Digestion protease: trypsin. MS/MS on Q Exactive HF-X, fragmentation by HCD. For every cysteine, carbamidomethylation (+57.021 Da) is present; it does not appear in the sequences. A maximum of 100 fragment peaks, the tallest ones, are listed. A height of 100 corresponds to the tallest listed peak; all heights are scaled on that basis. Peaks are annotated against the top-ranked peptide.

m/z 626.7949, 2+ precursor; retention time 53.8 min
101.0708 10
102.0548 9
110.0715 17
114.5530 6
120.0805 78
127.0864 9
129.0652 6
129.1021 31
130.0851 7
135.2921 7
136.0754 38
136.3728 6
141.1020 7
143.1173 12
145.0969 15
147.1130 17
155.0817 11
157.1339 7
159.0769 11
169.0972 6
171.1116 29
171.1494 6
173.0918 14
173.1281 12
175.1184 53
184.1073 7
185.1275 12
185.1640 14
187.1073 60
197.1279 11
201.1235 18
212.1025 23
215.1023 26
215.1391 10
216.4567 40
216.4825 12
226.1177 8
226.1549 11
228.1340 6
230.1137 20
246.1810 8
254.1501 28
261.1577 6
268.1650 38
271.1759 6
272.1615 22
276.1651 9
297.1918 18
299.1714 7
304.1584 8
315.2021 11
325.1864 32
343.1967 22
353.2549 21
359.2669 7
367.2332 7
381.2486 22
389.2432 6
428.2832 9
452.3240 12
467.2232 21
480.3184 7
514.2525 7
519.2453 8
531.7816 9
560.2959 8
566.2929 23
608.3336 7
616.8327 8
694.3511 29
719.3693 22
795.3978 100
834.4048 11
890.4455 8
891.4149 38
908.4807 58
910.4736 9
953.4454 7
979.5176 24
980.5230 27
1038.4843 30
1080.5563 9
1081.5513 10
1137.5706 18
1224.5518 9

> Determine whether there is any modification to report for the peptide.
No, nothing to report.

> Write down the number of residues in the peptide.
11 residues in total.

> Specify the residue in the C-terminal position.
Arginine, written R.

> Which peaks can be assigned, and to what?
175.1184 [y1 +R], 276.1651 [y2 +T], 519.2453 [y4 +NE], 719.3693 [y6 +SL], 834.4048 [y7 +D], 891.4149 [y8 +G], 1038.4843 [y9 +F], 1137.5706 [y10 +V], 215.1023 [b2 +DV], 187.1073 [a2], 102.0548 [immonium E], 120.0805 [immonium F]

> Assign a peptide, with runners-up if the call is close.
{"DVFGDSLNETR": "firm, 99%"}
Another precursor seems to contribute: LGTALTQVYER, charge 2, m/z 625.84; its peaks: 171.1116 [b2], 272.1615 [b3], 304.1584 [y2], 343.1967 [b4], 467.2232 [y3], 566.2929 [y4], 694.3511 [y5], 795.3978 [y6], 908.4807 [y7], 979.5176 [y8]